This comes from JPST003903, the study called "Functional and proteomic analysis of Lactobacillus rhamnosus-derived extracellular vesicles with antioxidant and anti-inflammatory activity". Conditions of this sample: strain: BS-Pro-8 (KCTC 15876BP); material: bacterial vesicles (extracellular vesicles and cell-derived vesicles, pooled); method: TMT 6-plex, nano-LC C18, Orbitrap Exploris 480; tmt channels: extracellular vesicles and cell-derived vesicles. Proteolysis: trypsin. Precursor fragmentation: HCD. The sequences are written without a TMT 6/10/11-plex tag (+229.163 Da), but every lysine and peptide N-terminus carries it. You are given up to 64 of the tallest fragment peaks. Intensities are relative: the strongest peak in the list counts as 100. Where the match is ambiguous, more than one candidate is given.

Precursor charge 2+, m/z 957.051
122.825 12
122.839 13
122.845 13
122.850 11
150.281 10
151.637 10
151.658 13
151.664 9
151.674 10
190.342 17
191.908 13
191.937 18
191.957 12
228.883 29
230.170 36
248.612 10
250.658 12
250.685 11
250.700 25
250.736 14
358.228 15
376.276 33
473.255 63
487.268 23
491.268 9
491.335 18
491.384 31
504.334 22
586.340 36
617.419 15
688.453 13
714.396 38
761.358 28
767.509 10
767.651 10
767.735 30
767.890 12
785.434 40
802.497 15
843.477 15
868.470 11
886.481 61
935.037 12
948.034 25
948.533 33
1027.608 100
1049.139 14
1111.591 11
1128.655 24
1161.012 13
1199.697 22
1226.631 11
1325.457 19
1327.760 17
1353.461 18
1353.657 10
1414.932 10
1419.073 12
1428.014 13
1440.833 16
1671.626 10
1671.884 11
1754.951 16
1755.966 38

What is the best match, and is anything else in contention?
1. QDLQATPGANALQK (near certain)

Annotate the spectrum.
230.170 → whole tag
358.228 → b1
376.276 → y1
473.255 → b2
504.334 → y2
586.340 → b3
617.419 → y3
688.453 → y4
714.396 → b4
785.434 → b5
802.497 → y5
868.470 → b6-H2O
886.481 → b6
948.034 → p-H2O 2+
948.533 → p-NH3 2+
1027.608 → y8
1111.591 → b9
1128.655 → y9
1199.697 → y10
1327.760 → y11
1440.833 → y12

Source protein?
Aminopeptidase (CYJ91_13175, A0AAP8IZ23), residues 15 to 28 (not unique: other genes encoding it, 1).

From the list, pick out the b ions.
b1, b2, b3, b4, b5, b6 and b9.

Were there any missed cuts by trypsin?
Missed sites: 0.

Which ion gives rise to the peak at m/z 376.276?
The peak at m/z 376.276 belongs to y1, i.e. the last residue (K), charge 1+.